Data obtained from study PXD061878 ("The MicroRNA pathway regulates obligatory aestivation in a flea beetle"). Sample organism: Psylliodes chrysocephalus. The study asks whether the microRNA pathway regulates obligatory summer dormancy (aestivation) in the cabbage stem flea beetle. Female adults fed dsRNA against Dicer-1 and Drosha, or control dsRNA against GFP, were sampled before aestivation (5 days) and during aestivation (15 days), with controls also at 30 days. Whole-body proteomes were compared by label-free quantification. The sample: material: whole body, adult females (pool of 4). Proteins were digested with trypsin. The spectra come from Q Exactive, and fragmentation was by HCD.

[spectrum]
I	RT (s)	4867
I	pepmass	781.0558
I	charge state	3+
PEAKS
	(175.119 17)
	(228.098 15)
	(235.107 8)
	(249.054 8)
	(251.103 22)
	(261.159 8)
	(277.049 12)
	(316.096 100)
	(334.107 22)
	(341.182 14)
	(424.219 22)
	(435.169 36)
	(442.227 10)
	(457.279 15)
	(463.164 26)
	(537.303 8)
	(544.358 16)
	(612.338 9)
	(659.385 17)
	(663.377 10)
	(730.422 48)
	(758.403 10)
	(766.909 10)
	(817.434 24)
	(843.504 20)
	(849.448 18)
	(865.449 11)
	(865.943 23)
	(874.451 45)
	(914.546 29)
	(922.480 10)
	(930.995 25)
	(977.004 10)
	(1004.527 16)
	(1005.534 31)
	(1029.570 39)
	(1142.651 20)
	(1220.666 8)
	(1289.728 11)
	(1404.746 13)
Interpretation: EGM[+15.9949]FLNTQDFLDAIADQLKR - confident
Share of listed intensity explained: 69%; Backbone bonds with an ion: 15 of 19; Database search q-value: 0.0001; From protein: Isocitrate dehydrogenase [NADP] (PSYICH_LOCUS5210, A0A9P0CM69); Measured neutral mass: 2340.146 Da
Labelled peaks: y1 (175.119); y4 (544.358); y5 (659.385); y6 (730.422); y7 (843.504); y8 (914.546); y9 (1029.570); y10 (1142.651); y11 (1289.728); y12 (1404.746); y13^2+ (766.909); y14^2+ (817.434); y15^2+ (874.451); y16^2+ (930.995); y17^2+ (1004.527); b3 (334.107); y13-NH3^2+ (758.403); y15-H2O^2+ (865.449); y15-NH3^2+ (865.943); y16-NH3^2+ (922.480); b3-H2O (316.096); b4-H2O (463.164); internal-FL (261.159)